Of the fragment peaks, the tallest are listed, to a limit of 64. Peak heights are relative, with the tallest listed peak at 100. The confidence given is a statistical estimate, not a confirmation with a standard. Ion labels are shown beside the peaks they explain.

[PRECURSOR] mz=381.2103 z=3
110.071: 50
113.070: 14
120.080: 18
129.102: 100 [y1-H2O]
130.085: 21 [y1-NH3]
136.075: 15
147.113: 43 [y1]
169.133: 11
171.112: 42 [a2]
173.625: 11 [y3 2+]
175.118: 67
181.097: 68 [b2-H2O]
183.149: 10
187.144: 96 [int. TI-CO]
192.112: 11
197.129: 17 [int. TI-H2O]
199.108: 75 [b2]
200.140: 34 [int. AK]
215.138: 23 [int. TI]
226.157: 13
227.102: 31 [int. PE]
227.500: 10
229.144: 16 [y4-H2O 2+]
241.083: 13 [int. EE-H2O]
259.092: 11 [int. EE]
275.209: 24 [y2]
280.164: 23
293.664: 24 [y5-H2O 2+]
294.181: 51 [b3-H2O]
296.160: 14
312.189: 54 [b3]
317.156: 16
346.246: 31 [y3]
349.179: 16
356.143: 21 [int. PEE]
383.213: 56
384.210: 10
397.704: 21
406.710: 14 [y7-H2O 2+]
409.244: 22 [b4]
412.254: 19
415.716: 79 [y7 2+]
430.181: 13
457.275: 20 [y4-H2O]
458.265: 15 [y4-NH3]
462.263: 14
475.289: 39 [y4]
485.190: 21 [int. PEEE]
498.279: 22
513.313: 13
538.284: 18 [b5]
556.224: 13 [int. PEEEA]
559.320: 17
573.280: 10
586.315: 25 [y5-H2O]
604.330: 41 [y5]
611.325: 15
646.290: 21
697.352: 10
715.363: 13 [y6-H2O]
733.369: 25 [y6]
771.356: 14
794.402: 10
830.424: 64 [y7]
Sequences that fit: {"PTIPEEEAKK": "99%"}
Monoisotopic mass: 1140.6027 Da
Mass error: +5.6 ppm
Share of listed intensity explained: 69%
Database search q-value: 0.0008
Source protein: Peroxiredoxin-6 (PRDX6, O77834)
Observed mass: 1140.609 Da
Cleavage: one end was not made by the enzyme
Residues whose order the peaks leave open: P1-T2

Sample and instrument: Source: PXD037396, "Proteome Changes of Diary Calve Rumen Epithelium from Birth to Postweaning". The sample under study is from Bos taurus. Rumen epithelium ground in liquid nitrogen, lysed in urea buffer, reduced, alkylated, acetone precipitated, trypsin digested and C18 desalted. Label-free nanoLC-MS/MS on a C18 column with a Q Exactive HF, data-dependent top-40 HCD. Sample details: strain: Holstein; material: rumen epithelium. Proteolysis was carried out with trypsin. Data were collected with HCD fragmentation on Q Exactive HF.